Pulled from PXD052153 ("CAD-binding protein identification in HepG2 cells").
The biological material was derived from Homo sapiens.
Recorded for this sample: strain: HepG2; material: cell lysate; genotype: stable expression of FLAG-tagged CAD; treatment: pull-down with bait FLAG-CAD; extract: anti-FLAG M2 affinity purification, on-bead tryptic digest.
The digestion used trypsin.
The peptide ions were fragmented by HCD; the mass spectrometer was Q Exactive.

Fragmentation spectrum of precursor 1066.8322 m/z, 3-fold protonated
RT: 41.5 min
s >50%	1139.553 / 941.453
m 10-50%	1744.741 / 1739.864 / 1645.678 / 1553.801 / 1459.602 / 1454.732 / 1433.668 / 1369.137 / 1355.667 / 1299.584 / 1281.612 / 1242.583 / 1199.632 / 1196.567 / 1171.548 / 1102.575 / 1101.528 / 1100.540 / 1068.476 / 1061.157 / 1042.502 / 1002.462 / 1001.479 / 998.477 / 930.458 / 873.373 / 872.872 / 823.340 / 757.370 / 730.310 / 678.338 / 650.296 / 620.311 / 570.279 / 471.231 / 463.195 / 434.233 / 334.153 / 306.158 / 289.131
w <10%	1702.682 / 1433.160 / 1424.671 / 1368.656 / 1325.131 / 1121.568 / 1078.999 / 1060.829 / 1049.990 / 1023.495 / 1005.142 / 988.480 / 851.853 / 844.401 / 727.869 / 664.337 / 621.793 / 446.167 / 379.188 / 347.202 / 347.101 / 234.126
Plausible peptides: {"WFESSGIH[+57.0215]VAALVVGEC[+57.0215]C[+57.0215]PTPSHWSATR": 0.75}
Precursor neutral mass: 3197.475 Da
Peak labels:
- y10, 1139.553
- y8, 941.453
- y21++, 1196.567
- a2, 306.158
- y14, 1645.678
- b13, 1454.732
- y5, 620.311
- y8++, 471.231
- y11, 1299.584
- y4, 434.233
- b12, 1355.667
- y26++ isotope, 1433.668
- b14, 1553.801
- precursor-NH3+++, 1061.157
- b2, 334.153
- b11, 1242.583
- y14++, 823.340
- y12, 1459.602
- y15, 1744.741
- y15++ isotope, 873.373
- y10++, 570.279
- y6, 757.370
- b3, 463.195
- b12++, 678.338
- b10, 1171.548
- y12++, 730.310
- y9, 1042.502
- y11++, 650.296
- b16, 1739.864
- y15++, 872.872
- y23++, 1281.612
- b19++, 1078.999
- y25++, 1368.656
- y26++, 1433.160
- b13++, 727.869
- GEC[+57.0215] internal, 347.101
- y6++, 379.188
- y3, 347.202
- y7, 844.401
- precursor-H2O+++, 1060.829
- b11++, 621.793
- VGEC[+57.0215] internal, 446.167
- y24++, 1325.131
- y19++, 1049.990